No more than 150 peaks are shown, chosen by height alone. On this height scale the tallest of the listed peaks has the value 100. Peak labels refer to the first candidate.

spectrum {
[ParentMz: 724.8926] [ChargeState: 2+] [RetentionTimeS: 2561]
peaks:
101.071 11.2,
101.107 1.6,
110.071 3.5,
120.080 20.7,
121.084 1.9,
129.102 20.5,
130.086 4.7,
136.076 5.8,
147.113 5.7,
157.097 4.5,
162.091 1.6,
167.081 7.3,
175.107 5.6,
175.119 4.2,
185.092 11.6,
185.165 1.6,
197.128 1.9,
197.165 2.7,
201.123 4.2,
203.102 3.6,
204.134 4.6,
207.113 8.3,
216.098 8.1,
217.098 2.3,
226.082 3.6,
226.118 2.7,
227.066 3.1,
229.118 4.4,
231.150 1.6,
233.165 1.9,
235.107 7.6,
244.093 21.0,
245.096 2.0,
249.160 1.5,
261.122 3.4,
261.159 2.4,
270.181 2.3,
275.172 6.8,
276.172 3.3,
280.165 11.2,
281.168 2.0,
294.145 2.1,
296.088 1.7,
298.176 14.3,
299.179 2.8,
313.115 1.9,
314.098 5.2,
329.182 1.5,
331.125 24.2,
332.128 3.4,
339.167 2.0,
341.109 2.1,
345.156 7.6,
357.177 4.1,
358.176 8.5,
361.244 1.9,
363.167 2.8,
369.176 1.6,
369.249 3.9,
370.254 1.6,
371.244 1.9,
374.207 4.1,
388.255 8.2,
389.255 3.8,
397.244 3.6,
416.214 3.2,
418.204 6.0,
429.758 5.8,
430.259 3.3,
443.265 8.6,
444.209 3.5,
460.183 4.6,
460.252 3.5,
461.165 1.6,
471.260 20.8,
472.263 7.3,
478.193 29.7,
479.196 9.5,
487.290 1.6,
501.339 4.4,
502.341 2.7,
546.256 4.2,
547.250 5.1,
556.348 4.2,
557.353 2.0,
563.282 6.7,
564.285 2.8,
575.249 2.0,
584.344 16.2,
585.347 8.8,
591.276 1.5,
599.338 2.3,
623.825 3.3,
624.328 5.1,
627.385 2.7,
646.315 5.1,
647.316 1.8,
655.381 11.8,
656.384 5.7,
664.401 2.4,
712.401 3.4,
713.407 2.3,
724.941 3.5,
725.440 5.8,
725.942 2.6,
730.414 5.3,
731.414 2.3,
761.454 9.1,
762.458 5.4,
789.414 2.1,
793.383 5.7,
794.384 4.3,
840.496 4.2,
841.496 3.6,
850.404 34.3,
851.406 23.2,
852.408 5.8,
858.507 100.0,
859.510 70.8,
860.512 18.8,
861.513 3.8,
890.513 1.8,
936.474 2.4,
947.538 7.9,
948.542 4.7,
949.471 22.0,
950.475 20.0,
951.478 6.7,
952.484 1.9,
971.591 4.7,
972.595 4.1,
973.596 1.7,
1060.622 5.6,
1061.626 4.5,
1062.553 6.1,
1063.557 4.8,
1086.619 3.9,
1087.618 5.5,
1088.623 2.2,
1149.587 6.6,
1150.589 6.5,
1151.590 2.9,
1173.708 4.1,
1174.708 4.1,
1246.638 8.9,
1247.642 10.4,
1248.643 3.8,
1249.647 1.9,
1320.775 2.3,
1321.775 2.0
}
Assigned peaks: y8 = 858.507; y8 isotope = 859.510; b4 = 478.193; internal SQD = 331.125; internal IPPY = 471.260; Imm-F = 120.080; y1-18 = 129.102; y8 2nd isotope = 860.512; internal PPYII = 584.344; internal PPYIIA = 655.381; Imm-Q = 101.071; b4 isotope = 479.196; y7 = 761.454; internal PPYII isotope = 585.347; internal PPY = 358.176; a2 = 207.113; y4 = 388.255; b2 = 235.107; b3-18 = 345.156; internal IPPY isotope = 472.263; y3 = 275.172; a5 = 563.282; Imm-Y = 136.076; y8^2 = 429.758; y1 = 147.113; internal PPYIIA isotope = 656.384; y7 isotope = 762.458; y9 = 971.591; y1-17 = 130.086; y2 = 204.134; b4-18 = 460.183; y5 = 501.339; internal QDI = 357.177; y9 isotope = 972.595; internal PYI = 374.207; y10 = 1086.619; y4 isotope = 389.255; y8 3rd isotope = 861.513; internal SQDI = 444.209; internal SQD isotope = 332.128; y8^2 isotope = 430.259; a5 isotope = 564.285; b3 = 363.167; y5 isotope = 502.341; y6 = 664.401; b2-18 = 217.098; Imm-F isotope = 121.084; internal SQD-18 = 313.115; y9 2nd isotope = 973.596; b4-17 = 461.165; Imm-K = 101.107; internal PYII = 487.290; b5 = 591.276
Interpretation: FSQDIPPYIIAGK (prob. 0.99)
Mods: none
Monoisotopic mass: 1447.7711 Da
Precursor error: -0.3 ppm
Share of listed intensity explained: 53%
Backbone bonds with an ion: 11 of 12
Measured neutral mass: 1447.771 Da
Stretches of unproven order: F1-S2
Probable second peptide in the scan: TTPSIVGFVEGGER (2+), giving y1 = 175.119; b2 = 203.102; y4 = 418.204; y5 = 547.250; b6 = 599.338; y6 = 646.315; y7 = 793.383; y8 = 850.404; y9 = 949.471; y10 = 1062.553; y11 = 1149.587; y12 = 1246.638

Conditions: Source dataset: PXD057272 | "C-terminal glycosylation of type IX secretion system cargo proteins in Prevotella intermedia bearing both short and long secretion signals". Taxon: Prevotella intermedia ATCC 25611 = DSM 20706. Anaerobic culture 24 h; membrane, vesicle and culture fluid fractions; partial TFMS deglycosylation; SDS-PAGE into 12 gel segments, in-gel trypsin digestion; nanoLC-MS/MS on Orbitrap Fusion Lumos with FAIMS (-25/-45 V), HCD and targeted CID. Sample conditions: strain: ATCC 25611; medium: brain-heart infusion and tryptic soy broth with hemin, vitamin K and cysteine; time: 24 h growth. Proteins were cut into peptides with trypsin. MS instrument: Orbitrap Fusion Lumos.